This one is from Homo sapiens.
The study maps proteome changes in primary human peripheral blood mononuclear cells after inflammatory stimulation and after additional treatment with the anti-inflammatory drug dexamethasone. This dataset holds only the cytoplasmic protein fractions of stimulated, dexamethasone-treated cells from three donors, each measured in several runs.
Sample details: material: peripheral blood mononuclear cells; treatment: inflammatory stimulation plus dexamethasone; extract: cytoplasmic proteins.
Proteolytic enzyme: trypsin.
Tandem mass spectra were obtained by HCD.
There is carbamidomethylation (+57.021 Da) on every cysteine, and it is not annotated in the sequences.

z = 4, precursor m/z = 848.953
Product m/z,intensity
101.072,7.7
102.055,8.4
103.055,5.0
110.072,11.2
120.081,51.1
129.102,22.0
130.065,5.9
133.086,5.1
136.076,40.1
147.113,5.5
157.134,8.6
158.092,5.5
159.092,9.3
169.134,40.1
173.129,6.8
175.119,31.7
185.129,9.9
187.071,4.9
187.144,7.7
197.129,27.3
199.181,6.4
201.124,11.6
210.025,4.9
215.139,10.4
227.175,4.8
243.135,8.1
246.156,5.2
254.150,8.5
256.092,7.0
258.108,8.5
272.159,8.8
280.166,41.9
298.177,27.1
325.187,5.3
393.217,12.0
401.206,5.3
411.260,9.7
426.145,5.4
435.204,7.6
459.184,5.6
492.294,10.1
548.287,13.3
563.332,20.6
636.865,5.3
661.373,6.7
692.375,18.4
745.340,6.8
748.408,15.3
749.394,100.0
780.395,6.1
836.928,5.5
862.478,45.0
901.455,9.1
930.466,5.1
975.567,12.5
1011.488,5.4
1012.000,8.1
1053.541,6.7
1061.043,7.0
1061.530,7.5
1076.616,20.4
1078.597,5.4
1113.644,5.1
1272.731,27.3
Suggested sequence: DSAGQKGTGKWTAISALEYGVPVTLIGEAVFAR [0.99]
Modified residues: none
Elemental formula: C153H242N40O47
Theoretical neutral mass: 3391.7776 Da
Measured neutral mass: 3391.783 Da
Order not fixed by the main ion series: D1-Q5, K6-T8, G9-K10, W11-A16, Y19-G20, P22-V23
Fragment assignments: immonium Q (101.072), immonium E (102.055), immonium F (120.081), immonium Y (136.076), internal-AI-CO (157.134), y1-NH3 (158.092), immonium W (159.092), internal-VP-CO (169.134), internal-IS-CO (173.129), y1 (175.119), internal-AI (185.129), internal-GE (187.071), internal-TL-CO (187.144), internal-VP (197.129), internal-LI-CO (199.181), internal-IS (201.124), internal-TL (215.139), internal-LI (227.175), internal-LE (243.135), y2 (246.156), internal-GVP (254.150), b3-H2O (256.092), internal-GEA (258.108), internal-AIS (272.159), internal-PVT-H2O (280.166), internal-PVT (298.177), y3 (393.217), internal-SALE (401.206), internal-PVTL (411.260), b5 (459.184), y4 (492.294), y5 (563.332), y12^2 (636.865), y6 (692.375), b8 (745.340), y7 (749.394), b16^2 (780.395), b17^2 (836.928), y8 (862.478), b18^2 (901.455), b10 (930.466), y9 (975.567), b20^2 (1011.488), b21^2 (1061.043), y10 (1076.616), y12 (1272.731)